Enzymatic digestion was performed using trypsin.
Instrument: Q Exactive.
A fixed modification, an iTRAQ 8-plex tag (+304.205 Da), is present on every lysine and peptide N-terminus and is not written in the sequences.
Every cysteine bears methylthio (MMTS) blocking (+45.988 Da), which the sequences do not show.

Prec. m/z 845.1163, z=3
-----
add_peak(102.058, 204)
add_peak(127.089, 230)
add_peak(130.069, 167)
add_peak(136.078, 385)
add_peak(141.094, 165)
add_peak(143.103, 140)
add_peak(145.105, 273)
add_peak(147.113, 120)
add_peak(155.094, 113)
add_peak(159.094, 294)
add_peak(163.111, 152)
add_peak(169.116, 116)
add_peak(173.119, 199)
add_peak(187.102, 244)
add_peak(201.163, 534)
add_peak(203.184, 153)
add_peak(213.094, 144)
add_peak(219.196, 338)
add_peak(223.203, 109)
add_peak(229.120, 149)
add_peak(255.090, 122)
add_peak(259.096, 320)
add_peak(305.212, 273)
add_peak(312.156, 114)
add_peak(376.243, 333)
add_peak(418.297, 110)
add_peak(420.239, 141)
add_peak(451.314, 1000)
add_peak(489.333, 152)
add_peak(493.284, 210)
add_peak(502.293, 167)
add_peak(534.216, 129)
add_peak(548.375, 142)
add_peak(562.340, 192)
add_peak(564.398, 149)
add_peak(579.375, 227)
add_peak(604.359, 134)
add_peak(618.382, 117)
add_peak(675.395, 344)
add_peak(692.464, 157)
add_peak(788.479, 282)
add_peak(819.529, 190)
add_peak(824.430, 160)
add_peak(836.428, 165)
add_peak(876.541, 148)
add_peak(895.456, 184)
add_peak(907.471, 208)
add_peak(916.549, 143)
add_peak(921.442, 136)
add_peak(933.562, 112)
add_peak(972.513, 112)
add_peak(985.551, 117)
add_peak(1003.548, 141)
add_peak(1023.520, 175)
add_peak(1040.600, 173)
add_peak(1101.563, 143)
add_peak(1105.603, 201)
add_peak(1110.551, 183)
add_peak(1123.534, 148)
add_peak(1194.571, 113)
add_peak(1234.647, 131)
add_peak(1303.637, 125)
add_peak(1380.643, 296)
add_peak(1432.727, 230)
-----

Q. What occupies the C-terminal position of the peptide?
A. Lysine, symbol K.

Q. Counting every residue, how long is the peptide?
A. 18 amino acid residues.

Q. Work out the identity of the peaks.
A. immonium Y (136.078), tag ion (305.212), y1 (451.314), y2-17 (562.340), y2 (579.375), y3 (692.464), b5 (836.428), b6 (907.471), y6 (1040.600), b8 (1123.534), b9 (1194.571), b11 (1380.643)

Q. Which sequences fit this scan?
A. TIDSN(+0.98)ASEAEGIYNALQK [0.95]

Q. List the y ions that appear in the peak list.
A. y1, y2, y3 and y6.

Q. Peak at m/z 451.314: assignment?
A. You are looking at y1 at m/z 451.314, which corresponds to the last residue (K), charge 1+.

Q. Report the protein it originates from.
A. Putative transaldolase (Lalb_Chr04g0257301, A0A6A5M577, Lupinus albus), residues 379 to 396; number of other genes with the same peptide: 1.